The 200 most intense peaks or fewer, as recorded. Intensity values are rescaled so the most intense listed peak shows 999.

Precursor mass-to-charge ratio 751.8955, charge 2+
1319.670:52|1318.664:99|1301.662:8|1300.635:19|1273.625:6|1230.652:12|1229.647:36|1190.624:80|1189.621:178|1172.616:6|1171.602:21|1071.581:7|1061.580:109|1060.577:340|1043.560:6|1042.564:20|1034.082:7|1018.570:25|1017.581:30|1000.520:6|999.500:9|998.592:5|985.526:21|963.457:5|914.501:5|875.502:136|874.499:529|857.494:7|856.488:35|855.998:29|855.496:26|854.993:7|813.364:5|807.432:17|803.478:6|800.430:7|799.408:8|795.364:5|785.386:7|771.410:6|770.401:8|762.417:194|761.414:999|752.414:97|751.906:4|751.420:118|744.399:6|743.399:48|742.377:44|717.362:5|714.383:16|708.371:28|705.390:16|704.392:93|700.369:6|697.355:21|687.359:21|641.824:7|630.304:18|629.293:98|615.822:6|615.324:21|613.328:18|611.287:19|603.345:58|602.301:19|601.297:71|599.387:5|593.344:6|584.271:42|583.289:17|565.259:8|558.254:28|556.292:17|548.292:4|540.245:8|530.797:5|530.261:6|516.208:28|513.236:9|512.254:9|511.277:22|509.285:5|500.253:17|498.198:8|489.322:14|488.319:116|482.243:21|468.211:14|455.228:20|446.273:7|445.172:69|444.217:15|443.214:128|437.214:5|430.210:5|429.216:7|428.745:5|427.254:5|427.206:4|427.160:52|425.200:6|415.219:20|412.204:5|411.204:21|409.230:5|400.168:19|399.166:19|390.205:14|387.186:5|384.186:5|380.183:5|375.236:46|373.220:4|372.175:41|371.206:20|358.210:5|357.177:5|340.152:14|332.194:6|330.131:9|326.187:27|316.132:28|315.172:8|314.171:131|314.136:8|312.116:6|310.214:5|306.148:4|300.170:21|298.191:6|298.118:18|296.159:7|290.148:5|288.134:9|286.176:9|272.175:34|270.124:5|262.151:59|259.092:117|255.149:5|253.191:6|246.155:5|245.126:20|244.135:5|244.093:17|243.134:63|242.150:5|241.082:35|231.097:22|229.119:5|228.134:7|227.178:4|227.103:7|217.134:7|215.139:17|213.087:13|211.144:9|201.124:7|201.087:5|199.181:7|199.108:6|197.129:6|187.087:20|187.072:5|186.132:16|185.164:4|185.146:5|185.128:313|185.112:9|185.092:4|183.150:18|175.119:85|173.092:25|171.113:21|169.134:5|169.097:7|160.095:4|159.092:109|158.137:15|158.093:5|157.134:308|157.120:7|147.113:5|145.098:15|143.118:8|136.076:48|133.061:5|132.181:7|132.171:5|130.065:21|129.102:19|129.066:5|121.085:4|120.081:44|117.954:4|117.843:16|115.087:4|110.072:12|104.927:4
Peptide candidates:
1) ALEEWLGTDLLSR | 99%
Calculated monoisotopic mass: 1501.7777 Da
Error: -0.8 ppm
Matched intensity: 77%
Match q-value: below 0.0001
Protein: Transcriptional regulator, LysR family (Pden_0940, A1B0K7)
Location: 38-50
Taxon: Paracoccus denitrificans
Order not shown by the fragments: A1-L2
Annotated peaks: 143.118 = int(LG-CO); 157.134 = a2; 158.093 = y1-NH3; 158.137 = a2 isotope; 159.092 = imm W; 160.095 = imm W isotope; 171.113 = int(LG); 175.119 = y1; 185.128 = b2; 186.132 = b2 isotope; 201.124 = int(LS); 215.139 = int(LE-CO); 229.119 = int(DL); 231.097 = int(EE-CO); 241.082 = int(EE-H2O); 243.134 = int(LE); 244.135 = int(LE) isotope; 245.126 = y2-NH3; 259.092 = int(EE); 262.151 = y2; 272.175 = int(WL-CO); 286.176 = a3; 288.134 = int(EW-CO); 296.159 = b3-H2O; 298.118 = int(EW-H2O); 300.170 = int(WL); 314.171 = b3; 315.172 = b3 isotope; 316.132 = int(EW); 358.210 = y3-NH3; 372.175 = int(LEE); 375.236 = y3; 387.186 = int(LGTD); 411.204 = int(EWL-H2O); 412.204 = int(EWL-H2O) isotope; 415.219 = a4; 425.200 = b4-H2O; 427.160 = int(EEW-H2O); 428.745 = y8-H2O++; 429.216 = int(EWL); 443.214 = b4; 444.217 = b4 isotope; 445.172 = int(EEW); 488.319 = y4; 489.322 = y4 isotope; 530.797 = y9++; 558.254 = int(LEEW); 601.297 = a5; 602.301 = a5 isotope; 603.345 = y5; 611.287 = b5-H2O; 629.293 = b5; 704.392 = y6; 705.390 = y6 isotope; 714.383 = a6; 742.377 = b6; 743.399 = y7-H2O; 744.399 = y7-H2O isotope; 761.414 = y7; 762.417 = y7 isotope; 856.488 = y8-H2O; 857.494 = y8-H2O isotope; 874.499 = y8; 875.502 = y8 isotope; 1042.564 = y9-H2O; 1043.560 = y9-H2O isotope; 1060.577 = y9; 1061.580 = y9 isotope; 1171.602 = y10-H2O; 1189.621 = y10; 1190.624 = y10 isotope; 1318.664 = y11; 1319.670 = y11 isotope

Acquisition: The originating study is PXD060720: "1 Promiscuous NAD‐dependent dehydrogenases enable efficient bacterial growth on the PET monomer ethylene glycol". Sample from Paracoccus denitrificans SD1. Sample conditions: material: cells. Protein digestion was performed with trypsin. Precursors were fragmented using HCD; instrument: Orbitrap Exploris 480.